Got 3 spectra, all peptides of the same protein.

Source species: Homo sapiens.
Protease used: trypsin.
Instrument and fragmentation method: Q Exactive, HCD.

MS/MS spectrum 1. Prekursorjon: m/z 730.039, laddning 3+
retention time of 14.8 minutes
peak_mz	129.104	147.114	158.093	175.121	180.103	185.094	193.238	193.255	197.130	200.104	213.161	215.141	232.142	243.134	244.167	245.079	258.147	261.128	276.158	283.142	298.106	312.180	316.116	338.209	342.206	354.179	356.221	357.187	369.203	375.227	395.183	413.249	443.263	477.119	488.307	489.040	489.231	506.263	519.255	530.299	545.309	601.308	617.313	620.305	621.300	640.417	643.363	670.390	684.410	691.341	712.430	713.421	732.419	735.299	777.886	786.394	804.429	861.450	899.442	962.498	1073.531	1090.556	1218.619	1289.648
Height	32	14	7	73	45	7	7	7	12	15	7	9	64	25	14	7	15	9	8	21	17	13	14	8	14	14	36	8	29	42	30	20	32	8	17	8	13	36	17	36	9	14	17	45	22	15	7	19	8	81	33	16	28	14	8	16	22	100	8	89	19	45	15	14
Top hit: LM(ox)KNNPGQAQQTGLATNTER
ID confidence: secure, 98%
Identified fragments: 158.09 = y1-NH3, 175.12 = y1, 197.13 = b2-CH4SO, 200.10 = int. QA, 243.13 = b4-H2O^2, 261.13 = b2, 283.14 = int. PGQ, 354.18 = int. PGQA, 519.26 = y4, 617.31 = b5, 620.31 = y5, 691.34 = y6, 777.89 = y15-NH3^2, 786.39 = y15^2, 804.43 = y7, 861.45 = y8, 899.44 = b8, 962.50 = y9, 1073.53 = y10-NH3, 1090.56 = y10, 1218.62 = y11, 1289.65 = y12

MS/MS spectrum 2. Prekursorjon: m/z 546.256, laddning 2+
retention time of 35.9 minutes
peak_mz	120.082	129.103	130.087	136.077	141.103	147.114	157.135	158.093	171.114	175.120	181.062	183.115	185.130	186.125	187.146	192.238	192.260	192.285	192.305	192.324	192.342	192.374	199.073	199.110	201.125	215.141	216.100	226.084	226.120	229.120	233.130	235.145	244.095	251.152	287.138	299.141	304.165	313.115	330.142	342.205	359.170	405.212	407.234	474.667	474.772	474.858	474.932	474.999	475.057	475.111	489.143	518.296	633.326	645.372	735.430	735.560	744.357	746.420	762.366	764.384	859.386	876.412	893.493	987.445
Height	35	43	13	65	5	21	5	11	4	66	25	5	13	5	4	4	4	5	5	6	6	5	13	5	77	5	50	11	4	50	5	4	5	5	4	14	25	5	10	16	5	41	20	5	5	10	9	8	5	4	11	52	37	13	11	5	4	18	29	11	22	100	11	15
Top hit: SQNEDLTER
ID confidence: secure, 99%
Identified fragments: 158.09 = y1-NH3, 175.12 = y1, 187.15 = int. LT-CO, 199.07 = b2-NH3, 201.13 = int. DL-CO, 215.14 = int. LT, 216.10 = b2, 226.08 = int. NE-H2O, 229.12 = int. DL, 244.10 = int. NE, 287.14 = y2-NH3, 304.17 = y2, 313.12 = b3-NH3, 330.14 = b3, 405.21 = y3, 518.30 = y4, 633.33 = y5, 744.36 = y6-H2O, 762.37 = y6, 859.39 = y7-NH3, 876.41 = y7, 987.45 = y8-NH3

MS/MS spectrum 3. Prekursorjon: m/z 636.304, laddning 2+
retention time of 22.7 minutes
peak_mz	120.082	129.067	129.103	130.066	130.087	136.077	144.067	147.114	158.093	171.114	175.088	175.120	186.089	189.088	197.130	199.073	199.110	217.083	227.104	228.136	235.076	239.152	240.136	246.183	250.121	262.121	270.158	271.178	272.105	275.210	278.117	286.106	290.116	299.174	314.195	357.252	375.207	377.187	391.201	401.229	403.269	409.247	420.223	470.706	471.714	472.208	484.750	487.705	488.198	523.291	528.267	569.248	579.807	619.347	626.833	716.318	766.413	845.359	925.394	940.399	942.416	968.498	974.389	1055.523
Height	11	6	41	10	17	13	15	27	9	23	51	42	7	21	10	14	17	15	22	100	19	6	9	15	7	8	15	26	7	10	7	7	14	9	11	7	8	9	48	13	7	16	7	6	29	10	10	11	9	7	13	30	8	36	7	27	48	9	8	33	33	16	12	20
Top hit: DTSW(ox)FSEQKK
ID confidence: probable, 90%
Identified fragments: 120.08 = imm F, 129.10 = y1-H2O, 130.09 = y1-NH3, 147.11 = y1, 189.09 = a2, 199.07 = b2-H2O, 217.08 = b2, 275.21 = y2, 286.11 = b3-H2O, 403.27 = y3, 484.75 = y7^2, 528.27 = y8^2, 619.35 = y5, 766.41 = y6, 968.50 = y7, 1055.52 = y8

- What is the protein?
  Protein SLX4IP (SLX4IP, Q5VYV7).

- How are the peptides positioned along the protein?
  DTSWFSEQKK (29-38), SQNEDLTER (130-138), LMKNNPGQAQQTGLATNTER (370-389).

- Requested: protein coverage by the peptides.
  Coverage by residue: 39 of 408 (10%).